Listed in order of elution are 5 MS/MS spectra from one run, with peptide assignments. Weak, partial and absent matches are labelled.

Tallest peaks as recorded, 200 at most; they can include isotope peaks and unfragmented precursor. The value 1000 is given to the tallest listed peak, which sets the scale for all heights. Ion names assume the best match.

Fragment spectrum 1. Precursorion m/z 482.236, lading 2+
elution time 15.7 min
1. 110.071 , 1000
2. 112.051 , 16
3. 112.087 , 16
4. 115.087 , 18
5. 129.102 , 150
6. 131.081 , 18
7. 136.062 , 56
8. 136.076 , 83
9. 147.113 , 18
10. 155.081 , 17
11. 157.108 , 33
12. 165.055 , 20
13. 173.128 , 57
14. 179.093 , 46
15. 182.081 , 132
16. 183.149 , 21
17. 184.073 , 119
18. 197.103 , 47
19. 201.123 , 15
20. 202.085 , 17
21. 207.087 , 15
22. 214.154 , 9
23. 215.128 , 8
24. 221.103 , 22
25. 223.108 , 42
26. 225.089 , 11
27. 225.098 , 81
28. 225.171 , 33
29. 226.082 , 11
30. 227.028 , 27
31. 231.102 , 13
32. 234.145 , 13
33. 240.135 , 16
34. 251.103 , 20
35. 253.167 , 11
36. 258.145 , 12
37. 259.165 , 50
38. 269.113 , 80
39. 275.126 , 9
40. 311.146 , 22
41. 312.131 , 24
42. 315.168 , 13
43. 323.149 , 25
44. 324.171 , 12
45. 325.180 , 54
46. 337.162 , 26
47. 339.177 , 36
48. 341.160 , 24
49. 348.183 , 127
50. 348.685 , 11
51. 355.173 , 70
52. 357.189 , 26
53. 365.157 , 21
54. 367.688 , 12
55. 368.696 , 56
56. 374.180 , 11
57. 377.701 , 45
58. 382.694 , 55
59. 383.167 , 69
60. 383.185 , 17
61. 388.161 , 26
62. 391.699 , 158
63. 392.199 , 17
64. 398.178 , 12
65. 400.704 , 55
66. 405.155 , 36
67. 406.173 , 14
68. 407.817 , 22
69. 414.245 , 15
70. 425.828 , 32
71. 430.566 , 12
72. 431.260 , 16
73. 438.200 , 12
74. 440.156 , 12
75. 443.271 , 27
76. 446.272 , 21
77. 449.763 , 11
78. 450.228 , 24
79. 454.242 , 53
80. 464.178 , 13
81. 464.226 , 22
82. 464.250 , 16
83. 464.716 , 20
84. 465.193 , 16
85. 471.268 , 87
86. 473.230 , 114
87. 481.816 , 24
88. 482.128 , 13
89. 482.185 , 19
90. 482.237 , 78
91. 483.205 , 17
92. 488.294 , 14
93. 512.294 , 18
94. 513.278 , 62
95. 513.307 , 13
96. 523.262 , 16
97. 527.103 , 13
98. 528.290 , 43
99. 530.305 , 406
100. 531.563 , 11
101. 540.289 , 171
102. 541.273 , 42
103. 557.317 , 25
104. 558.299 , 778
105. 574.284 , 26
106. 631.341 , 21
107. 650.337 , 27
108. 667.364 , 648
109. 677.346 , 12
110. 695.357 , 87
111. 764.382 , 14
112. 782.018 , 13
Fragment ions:
182.081 y1
269.113 y2
406.173 y3
414.245 b4
471.268 b5
558.299 b6
695.357 b7
348.183 b7^2+
391.699 b8^2+
251.103 y2-H2O
388.161 y3-H2O
253.167 b2-NH3
454.242 b5-NH3
540.289 b6-H2O
541.273 b6-NH3
677.346 b7-H2O
339.177 b7-H2O^2+
764.382 b8-H2O
382.694 b8-H2O^2+
383.185 b8-NH3^2+
443.271 a5
530.305 a6
667.364 a7
473.230 precursor-H2O^2+
482.237 precursor^2+
173.128 int LS-CO
197.103 int SH-CO
201.123 int LS
207.087 int SH-H2O
225.098 int SH
240.135 int LSG-H2O
258.145 int LSG
312.131 int SHS
315.168 int LSGG
110.071 H immonium
112.087 R-NH3 immonium
136.076 Y immonium
348.685 b7^2+ isotope
392.199 b8^2+ isotope
Putative IDs:
  RLSGGSHSY, probability 90%
Modified residues: none
Elemental formula: C40H62N14O14
Monoisotopic mass: 962.4570 Da
Matched intensity: 70%
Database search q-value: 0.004

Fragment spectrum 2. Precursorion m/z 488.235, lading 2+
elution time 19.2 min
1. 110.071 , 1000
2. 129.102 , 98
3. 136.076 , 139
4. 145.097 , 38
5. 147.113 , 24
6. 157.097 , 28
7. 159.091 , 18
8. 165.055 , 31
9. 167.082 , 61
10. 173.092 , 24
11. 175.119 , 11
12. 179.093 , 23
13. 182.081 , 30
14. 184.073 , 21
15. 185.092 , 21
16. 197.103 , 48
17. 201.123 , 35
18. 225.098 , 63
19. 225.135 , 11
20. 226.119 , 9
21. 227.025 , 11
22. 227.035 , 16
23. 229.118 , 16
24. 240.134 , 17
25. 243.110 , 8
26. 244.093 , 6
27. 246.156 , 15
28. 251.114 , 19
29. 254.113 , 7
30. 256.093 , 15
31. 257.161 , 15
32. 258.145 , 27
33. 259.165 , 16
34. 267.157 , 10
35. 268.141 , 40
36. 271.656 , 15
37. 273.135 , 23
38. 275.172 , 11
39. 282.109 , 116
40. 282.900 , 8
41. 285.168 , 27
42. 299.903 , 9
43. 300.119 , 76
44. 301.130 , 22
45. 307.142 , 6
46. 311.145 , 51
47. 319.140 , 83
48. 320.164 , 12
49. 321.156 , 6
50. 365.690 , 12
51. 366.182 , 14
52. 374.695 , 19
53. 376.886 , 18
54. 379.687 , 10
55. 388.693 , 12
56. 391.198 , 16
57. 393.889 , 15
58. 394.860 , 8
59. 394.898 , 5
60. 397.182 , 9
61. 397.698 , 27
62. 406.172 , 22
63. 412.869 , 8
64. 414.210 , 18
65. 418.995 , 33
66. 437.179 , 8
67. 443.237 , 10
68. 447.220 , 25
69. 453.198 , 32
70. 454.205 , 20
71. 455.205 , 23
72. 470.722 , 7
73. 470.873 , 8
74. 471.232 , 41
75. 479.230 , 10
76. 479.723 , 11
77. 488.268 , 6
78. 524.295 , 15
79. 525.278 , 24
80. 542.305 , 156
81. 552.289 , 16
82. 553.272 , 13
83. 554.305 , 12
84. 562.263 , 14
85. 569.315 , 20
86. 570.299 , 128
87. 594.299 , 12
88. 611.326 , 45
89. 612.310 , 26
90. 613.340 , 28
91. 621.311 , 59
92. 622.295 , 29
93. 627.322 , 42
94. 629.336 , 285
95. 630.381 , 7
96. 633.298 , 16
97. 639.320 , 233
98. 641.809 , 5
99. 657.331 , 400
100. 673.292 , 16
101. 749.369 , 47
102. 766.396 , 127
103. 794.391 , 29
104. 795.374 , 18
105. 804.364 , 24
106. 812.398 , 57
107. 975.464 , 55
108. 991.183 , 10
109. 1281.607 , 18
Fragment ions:
182.081 y1
319.140 y2
406.172 y3
562.263 y5
285.168 b2
414.210 b3
471.232 b4
570.299 b5
657.331 b6
794.391 b7
397.698 b7^2+
301.130 y2-H2O
673.292 y6-H2O
267.157 b2-H2O
268.141 b2-NH3
397.182 b3-NH3
552.289 b5-H2O
553.272 b5-NH3
639.320 b6-H2O
320.164 b6-H2O^2+
388.693 b7-H2O^2+
443.237 a4
542.305 a5
629.336 a6
766.396 a7
479.230 precursor-H2O^2+
479.723 precursor-NH3^2+
975.464 precursor
129.102 int GV-CO
157.097 int GV
197.103 int SH-CO
225.098 int SH
110.071 H immonium
136.076 Y immonium
Putative IDs:
  QREGVSHY, probability 95%
Modified residues: none
Elemental formula: C41H62N14O14
Monoisotopic mass: 974.4570 Da
Matched intensity: 66%
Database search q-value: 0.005

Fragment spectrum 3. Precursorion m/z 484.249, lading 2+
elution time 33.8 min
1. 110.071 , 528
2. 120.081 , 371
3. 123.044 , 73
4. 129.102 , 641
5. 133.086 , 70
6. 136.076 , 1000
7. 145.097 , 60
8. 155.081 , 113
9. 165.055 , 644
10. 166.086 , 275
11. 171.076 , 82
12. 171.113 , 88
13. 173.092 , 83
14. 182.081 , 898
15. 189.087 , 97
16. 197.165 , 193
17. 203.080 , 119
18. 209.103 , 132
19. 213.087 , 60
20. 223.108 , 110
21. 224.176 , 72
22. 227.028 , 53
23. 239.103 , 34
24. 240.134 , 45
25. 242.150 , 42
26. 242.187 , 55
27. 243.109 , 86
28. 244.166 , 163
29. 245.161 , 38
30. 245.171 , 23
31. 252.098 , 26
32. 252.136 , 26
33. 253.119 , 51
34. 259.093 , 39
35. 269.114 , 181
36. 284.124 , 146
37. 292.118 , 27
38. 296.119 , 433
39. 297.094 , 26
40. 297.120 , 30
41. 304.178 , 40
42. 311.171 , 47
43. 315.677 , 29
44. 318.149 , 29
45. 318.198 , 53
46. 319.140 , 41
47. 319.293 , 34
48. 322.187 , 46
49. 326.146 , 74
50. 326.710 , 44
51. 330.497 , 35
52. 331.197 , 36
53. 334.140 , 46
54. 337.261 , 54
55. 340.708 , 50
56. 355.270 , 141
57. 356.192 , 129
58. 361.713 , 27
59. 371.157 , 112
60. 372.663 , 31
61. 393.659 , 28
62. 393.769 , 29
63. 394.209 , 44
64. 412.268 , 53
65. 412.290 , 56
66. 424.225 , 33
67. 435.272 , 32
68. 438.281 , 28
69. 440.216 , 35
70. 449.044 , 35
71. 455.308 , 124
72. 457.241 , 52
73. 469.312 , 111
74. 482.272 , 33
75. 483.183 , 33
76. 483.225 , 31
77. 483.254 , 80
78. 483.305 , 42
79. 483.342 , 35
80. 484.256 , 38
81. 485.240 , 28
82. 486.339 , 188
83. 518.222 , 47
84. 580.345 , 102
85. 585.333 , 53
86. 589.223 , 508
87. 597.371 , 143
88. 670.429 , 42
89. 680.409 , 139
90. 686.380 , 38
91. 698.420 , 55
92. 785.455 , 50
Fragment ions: -
Putative IDs: no confident match
Seems to contain ions of: KLLGGQTSY [z=2] - y1 182.081, b2 242.187, y2 269.114, b3 355.270, b4 412.290, b5 469.312, b6 597.371, b7 698.420, b8 785.455

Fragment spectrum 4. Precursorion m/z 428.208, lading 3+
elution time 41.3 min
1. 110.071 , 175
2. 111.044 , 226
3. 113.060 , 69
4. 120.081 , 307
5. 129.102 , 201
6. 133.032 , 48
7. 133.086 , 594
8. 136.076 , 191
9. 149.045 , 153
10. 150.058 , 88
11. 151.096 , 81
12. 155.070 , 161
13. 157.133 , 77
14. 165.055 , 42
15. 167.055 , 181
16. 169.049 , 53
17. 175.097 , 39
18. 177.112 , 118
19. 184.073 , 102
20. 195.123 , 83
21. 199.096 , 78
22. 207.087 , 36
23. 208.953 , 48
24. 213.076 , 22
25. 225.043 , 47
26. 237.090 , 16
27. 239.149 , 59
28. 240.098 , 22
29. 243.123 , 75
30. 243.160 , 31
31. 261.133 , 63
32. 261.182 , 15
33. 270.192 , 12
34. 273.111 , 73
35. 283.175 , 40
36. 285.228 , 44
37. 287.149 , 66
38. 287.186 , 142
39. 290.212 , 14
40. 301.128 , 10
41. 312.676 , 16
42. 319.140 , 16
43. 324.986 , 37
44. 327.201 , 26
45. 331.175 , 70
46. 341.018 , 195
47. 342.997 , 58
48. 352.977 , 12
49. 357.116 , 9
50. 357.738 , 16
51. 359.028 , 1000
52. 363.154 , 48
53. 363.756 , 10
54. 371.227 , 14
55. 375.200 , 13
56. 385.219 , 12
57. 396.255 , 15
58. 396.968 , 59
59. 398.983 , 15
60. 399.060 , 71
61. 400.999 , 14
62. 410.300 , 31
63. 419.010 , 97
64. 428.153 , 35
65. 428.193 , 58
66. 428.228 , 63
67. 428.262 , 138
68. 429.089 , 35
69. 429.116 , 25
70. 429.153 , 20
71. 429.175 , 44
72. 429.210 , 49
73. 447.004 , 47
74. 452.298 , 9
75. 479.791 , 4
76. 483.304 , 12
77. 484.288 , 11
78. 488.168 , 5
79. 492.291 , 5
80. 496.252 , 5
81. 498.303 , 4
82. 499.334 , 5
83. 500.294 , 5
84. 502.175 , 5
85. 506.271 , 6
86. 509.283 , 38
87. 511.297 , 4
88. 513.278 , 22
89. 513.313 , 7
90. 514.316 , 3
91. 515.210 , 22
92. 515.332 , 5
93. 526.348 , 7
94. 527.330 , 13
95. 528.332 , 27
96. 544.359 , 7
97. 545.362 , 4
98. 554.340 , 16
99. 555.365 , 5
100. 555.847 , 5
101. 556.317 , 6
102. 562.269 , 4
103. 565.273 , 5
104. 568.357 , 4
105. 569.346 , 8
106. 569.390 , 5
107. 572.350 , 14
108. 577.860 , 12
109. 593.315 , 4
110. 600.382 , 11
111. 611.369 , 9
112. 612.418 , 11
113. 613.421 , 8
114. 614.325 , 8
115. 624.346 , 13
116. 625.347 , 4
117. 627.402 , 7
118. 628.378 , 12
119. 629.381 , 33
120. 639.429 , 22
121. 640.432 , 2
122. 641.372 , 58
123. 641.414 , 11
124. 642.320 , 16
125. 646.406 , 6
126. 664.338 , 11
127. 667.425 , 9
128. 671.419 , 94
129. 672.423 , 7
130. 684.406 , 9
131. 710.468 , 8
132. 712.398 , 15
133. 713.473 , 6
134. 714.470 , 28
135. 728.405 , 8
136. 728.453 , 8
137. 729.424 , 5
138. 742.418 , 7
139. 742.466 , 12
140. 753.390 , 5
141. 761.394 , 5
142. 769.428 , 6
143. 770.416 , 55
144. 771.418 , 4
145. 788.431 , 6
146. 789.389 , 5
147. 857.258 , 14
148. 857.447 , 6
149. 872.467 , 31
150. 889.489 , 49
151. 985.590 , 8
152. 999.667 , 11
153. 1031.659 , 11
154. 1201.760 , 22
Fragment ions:
150.058 y1
237.090 y2
526.348 b4
641.372 b5
770.416 b6
239.149 b2-H2O
120.081 b2-H2O^2+
624.346 b5-NH3
312.676 b5-NH3^2+
753.390 b6-NH3
742.418 a6
625.347 b5-NH3 isotope
771.418 b6 isotope
Putative IDs:
  KQRIDEFESM, probability 85%
Modified residues: none
Elemental formula: C54H87N15O19S
Monoisotopic mass: 1281.6023 Da
Matched intensity: 9%
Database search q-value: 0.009

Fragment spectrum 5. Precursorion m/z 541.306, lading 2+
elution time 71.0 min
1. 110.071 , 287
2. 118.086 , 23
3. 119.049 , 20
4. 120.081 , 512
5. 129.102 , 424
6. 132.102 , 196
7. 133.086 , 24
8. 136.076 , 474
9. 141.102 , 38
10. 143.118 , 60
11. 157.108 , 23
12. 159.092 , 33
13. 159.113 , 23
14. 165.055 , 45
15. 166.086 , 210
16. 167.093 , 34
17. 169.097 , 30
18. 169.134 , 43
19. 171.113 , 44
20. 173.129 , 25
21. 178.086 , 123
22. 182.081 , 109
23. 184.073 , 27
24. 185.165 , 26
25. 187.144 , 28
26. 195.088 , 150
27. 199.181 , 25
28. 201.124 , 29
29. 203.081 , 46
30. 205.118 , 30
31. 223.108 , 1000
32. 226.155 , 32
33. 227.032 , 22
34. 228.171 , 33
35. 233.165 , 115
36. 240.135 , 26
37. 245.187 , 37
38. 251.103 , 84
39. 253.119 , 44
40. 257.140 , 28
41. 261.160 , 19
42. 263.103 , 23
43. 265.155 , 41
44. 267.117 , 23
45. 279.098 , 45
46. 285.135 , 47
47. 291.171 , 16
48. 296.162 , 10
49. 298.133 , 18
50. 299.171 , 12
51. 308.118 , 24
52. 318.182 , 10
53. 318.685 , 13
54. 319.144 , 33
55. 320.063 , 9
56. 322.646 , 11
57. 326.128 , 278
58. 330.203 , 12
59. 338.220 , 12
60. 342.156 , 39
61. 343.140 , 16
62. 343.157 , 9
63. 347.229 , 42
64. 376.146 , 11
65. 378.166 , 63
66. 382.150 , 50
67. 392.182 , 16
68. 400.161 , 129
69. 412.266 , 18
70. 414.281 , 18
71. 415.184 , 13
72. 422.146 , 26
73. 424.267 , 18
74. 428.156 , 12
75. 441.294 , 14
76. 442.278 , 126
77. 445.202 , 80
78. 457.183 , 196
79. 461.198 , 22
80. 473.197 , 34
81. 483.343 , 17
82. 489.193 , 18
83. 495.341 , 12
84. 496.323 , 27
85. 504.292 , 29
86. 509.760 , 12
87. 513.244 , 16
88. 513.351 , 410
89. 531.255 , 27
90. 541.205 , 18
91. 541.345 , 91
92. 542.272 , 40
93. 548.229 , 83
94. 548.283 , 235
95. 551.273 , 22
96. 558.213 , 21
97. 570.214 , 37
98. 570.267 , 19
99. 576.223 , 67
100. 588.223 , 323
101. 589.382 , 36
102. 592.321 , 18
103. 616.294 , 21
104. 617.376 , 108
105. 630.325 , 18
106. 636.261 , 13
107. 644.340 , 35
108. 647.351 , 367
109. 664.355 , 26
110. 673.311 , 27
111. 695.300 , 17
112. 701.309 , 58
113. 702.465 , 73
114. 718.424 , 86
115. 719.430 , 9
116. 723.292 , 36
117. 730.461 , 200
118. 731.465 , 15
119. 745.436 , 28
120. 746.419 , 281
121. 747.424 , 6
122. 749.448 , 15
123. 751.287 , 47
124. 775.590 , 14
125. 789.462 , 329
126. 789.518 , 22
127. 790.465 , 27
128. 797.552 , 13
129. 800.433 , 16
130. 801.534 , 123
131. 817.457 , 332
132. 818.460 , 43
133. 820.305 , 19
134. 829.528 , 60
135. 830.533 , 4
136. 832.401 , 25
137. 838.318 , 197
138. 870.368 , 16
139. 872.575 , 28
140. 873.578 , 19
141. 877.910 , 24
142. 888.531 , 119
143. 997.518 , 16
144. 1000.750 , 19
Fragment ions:
166.086 y1
265.155 y2
548.283 b4
647.351 b5
746.419 b6
817.457 b7
318.182 y3-H2O
531.255 b4-NH3
630.325 b5-NH3
800.433 b7-NH3
718.424 a6
789.462 a7
378.166 int YDV
392.182 int LYD
120.081 F immonium
136.076 Y immonium
719.430 a6 isotope
747.424 b6 isotope
790.465 a7 isotope
818.460 b7 isotope
Putative IDs:
  RLYDVVAVF, probability 85%
Modified residues: none
Elemental formula: C52H80N12O13
Monoisotopic mass: 1080.5968 Da
Matched intensity: 29%
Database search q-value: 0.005
Likely interfering peptide: SYMGHFDLL [z=2] - y1 132.102, y2 245.187, b2 251.103, b5 576.223, y5 644.340, b6 723.292, y7 832.401, b7 838.318

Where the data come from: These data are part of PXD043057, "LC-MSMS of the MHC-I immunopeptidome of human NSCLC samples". Sampled organism(s): Homo sapiens. Recorded for this sample: material: lung tumor tissue; clinical group: non-small cell lung carcinoma; extract: MHC class I immunoprecipitation (W6/32), eluted peptides. These are peptides measured without any protease digest. Instrument for these spectra: orbitrap.